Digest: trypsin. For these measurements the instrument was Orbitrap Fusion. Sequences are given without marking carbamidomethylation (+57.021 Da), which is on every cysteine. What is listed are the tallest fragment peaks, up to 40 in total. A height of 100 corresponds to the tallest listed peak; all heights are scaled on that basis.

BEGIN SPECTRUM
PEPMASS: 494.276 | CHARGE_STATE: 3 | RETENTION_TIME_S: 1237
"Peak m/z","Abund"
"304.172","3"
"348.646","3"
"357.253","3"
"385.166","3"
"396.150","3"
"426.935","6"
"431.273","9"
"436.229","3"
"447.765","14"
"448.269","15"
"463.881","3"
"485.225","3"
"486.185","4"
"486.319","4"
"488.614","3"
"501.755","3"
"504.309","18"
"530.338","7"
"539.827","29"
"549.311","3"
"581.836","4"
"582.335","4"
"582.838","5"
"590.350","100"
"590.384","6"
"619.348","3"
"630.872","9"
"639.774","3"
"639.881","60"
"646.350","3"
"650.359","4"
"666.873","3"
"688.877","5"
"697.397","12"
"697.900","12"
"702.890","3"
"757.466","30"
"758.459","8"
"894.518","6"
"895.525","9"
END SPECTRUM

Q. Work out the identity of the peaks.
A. b4-H2O = 385.166; y3 = 431.273; internal-AIHN = 436.229; y7^2 = 447.765; y7^2 isotope = 448.269; y8^2 = 504.309; y4 = 530.338; y9^2 = 539.827; y10-NH3^2 = 581.836; y10-NH3^2 isotope = 582.335; y10-NH3^2 2nd isotope = 582.838; y10^2 = 590.350; y11-H2O^2 = 630.872; y11^2 = 639.881; y12-NH3^2 = 688.877; y12^2 = 697.397; y12^2 isotope = 697.900; y6 = 757.466; y7 = 894.518

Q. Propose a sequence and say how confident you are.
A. SDVTAIHNLVQKR (99%)